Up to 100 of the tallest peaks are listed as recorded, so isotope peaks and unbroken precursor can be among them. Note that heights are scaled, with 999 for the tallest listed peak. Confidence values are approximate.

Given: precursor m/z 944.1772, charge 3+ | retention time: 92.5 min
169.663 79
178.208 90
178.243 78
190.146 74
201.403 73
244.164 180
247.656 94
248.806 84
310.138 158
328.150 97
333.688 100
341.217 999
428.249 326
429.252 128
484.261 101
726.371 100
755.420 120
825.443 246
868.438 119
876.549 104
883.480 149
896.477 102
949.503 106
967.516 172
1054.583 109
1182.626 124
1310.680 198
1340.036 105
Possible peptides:
1. QLAAAAEAVAALPETIQEAVQEVVSPPK, 90%
Modified residues: none | Calculated mass: 2829.5124 Da | Precursor error: -0.9 ppm | Bonds covered: 11 of 27 | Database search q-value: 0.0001 | Protein's organism: Mycolicibacterium smegmatis | Observed mass: 2829.510 Da
Peak annotations:
y3	341.217
y4	428.249
b9	825.443
y12	1310.680
y2	244.164
b11	967.516
internal PET-H2O	310.138
y8	883.480
y4 iso1	429.252
y11	1182.626
y7	755.420
b11-H2O	949.503
b10	896.477
b8	726.371
internal PET	328.150

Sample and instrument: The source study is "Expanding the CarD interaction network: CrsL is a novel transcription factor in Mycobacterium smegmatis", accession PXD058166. Species sampled: Mycolicibacterium smegmatis. The proteins underwent trypsin digestion. Data were collected with HCD fragmentation on Orbitrap Fusion Lumos.